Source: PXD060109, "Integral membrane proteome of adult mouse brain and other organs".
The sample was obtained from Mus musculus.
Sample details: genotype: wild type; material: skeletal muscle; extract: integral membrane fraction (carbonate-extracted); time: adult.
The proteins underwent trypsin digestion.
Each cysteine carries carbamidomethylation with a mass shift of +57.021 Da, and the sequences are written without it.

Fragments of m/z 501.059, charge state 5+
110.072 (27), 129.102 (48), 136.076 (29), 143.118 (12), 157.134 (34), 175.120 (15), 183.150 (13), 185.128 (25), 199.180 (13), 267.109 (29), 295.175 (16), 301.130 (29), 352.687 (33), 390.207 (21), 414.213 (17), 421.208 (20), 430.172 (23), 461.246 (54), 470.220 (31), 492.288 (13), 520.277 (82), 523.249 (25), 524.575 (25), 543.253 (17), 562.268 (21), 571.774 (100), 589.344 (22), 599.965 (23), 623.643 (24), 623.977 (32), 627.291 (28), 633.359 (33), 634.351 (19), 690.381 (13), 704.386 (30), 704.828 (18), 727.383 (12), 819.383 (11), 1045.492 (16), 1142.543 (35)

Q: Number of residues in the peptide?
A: It contains 21 residues.

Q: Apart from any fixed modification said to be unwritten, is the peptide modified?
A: None.

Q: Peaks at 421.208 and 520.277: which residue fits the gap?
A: The difference is 99.069, which corresponds to valine (V), residue mass 99.068.

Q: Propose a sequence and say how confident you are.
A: KYEVLALLYHEPPEDDKASQR - 0.99

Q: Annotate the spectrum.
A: 175.12 y1; 390.21 y3; 461.25 y4; 589.34 y5; 295.18 y5 2+; 352.69 y6 2+; 1045.49 y9; 523.25 y9 2+; 1142.54 y10; 571.77 y10 2+; 704.83 y12 2+; 470.22 y12 3+; 524.58 y13 3+; 562.27 y14 3+; 623.64 y16 3+; 421.21 b3; 520.28 b4; 633.36 b5; 627.29 y11-H2O 2+; 157.13 int. LA-CO; 185.13 int. LA; 267.11 int. HE; 301.13 int. YH; 414.21 int. LYH; 430.17 int. YHE; 543.25 int. LYHE; 110.07 Imm-H; 136.08 Imm-Y; 623.98 y16 3+ 13C

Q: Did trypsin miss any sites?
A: 2 (after K1 and K17).